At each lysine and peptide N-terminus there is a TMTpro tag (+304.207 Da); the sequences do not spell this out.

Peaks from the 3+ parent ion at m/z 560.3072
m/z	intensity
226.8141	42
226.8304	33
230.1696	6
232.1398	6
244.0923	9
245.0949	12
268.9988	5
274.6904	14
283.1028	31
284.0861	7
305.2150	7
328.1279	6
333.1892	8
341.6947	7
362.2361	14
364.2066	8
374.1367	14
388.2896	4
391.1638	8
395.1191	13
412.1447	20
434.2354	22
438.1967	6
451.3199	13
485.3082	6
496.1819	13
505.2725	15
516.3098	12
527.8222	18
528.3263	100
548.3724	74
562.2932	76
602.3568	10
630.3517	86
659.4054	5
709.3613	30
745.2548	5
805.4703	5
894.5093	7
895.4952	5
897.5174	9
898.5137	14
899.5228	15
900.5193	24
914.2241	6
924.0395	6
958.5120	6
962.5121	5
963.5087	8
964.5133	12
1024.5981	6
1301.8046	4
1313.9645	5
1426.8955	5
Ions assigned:
- y1, 451.3199
- y2, 548.3724
- y2++, 274.6904
- y4, 805.4703
- b1, 362.2361
- b3, 516.3098
- b4, 630.3517
- y3-NH3, 659.4054
- a4, 602.3568
- int PM[Oxidation]E, 374.1367
- cleaved tag, 305.2150
Rank 1: GPGNPM[Oxidation]EQPK
ID confidence: 99%
Next best: nothing close
Monoisotopic mass: 1677.9005 Da
Bond coverage: 6 of 9
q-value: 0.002
Precursor neutral mass: 1677.900 Da
Order taken from the database: P2-G3, P5-M6, E7-Q8

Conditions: For digestion, trypsin was used. Instrument: Orbitrap Fusion Lumos.